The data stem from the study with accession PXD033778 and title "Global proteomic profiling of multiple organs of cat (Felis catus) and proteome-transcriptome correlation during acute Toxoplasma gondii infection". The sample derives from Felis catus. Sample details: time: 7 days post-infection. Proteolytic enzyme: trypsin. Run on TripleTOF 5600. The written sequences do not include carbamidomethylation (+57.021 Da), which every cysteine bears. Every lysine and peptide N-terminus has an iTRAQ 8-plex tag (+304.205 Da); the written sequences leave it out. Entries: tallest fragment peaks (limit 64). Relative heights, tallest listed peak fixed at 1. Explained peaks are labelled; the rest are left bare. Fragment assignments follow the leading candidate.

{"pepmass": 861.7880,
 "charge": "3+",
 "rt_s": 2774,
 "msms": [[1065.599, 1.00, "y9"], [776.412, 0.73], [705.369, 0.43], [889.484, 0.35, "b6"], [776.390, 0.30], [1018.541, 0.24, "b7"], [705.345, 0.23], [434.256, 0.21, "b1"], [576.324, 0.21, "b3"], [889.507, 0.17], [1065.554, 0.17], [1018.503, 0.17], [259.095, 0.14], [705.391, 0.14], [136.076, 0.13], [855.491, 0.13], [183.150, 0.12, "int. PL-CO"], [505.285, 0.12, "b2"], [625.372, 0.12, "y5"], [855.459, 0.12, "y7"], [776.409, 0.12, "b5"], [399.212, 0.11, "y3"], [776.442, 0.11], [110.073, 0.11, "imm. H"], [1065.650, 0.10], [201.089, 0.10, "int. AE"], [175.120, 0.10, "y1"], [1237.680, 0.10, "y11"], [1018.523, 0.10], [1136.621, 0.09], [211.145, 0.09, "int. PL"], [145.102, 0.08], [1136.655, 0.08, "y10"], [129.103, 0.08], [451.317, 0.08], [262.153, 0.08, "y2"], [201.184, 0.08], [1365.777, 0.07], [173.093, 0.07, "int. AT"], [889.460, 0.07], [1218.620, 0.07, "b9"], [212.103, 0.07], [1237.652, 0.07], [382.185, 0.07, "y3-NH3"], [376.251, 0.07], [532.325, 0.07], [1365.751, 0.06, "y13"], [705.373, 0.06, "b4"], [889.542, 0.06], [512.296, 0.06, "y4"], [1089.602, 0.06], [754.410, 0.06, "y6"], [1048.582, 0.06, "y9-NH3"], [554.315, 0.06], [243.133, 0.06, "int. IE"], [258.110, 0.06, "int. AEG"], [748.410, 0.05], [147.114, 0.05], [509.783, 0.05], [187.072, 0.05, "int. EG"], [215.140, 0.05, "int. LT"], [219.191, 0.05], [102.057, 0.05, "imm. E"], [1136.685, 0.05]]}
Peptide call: EAAEAIEAEGATAPLTELLHSR (99%)
Modifications: only the fixed ones
Theoretical neutral mass: 2582.3495 Da
Precursor mass error: -2.8 ppm
Intensity explained: 49%
Backbone bonds with an ion: 18 of 21
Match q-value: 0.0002
Residues the ladder does not order: A8-E9, G10-A11, P14-L15